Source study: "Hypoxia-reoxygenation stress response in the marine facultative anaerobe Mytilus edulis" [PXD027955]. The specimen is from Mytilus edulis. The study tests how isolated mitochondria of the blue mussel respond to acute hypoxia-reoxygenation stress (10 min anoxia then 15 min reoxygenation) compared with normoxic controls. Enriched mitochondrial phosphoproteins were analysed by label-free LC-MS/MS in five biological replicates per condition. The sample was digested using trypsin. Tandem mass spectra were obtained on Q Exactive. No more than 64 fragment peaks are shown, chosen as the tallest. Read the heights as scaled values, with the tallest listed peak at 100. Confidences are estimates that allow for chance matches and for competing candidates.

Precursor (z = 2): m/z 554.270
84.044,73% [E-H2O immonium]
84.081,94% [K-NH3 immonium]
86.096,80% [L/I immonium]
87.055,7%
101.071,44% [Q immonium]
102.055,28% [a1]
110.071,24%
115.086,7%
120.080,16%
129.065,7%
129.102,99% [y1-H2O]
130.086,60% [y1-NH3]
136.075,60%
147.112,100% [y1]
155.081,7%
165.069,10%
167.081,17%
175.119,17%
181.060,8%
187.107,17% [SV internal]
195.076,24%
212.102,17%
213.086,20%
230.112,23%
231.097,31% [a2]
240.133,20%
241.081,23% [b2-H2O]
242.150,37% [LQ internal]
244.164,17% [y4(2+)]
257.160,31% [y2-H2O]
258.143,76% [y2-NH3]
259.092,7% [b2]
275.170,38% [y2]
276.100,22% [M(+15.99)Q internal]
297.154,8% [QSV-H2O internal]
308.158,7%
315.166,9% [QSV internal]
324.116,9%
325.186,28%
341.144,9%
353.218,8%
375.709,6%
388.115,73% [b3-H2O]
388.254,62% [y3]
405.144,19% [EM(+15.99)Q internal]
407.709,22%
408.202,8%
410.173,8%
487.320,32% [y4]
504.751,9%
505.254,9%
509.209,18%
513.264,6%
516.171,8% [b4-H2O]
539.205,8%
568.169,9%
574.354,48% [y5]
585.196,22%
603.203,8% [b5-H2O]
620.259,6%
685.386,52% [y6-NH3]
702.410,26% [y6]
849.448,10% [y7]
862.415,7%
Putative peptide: EEM(+15.99)QSVLQK [0.99]
Modified residues: oxidation on M3
Monoisotopic mass: 1106.5278 Da
Explained intensity: 72%
Bond coverage: 7 of 8
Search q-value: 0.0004
Protein: Large ribosomal subunit protein eL36 (MEDL_18049, A0A8S3R313)
Position in protein: 135-143
Species: Mytilus edulis